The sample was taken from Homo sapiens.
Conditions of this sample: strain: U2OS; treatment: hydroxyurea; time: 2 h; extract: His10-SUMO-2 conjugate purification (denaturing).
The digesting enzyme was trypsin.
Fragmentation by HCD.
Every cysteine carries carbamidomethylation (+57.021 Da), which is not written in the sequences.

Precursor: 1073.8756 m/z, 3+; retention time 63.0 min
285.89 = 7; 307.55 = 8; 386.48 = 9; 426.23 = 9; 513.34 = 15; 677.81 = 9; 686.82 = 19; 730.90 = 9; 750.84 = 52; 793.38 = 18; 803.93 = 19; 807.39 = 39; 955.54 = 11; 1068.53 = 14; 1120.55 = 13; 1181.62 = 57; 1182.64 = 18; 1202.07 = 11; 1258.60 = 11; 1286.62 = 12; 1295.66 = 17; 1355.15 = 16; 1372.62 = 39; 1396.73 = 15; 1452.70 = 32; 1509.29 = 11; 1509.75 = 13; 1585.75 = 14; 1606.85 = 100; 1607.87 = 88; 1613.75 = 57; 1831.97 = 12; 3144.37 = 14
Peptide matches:
1. GERHFAESETLDQLPLTNPEHFGTPVIGK (very likely, 90%)
Mods: none
Calculated monoisotopic mass: 3218.5996 Da
Intensity explained: 59%
Cleavages seen: 9 of 28
Source protein: AT-rich interactive domain-containing protein 4B (ARID4B, Q4LE39)
Position in protein: 110-138
Peak assignments:
m/z 513.34: y_5
m/z 677.81: b_12-H2O++
m/z 686.82: b_12++
m/z 750.84: b_13++
m/z 803.93: y_15++
m/z 807.39: b_14++
m/z 955.54: y_9
m/z 1068.53: b_19++
m/z 1181.62: y_11
m/z 1295.66: y_12
m/z 1372.62: b_12
m/z 1396.73: y_13
m/z 1606.85: y_15
m/z 1613.75: b_14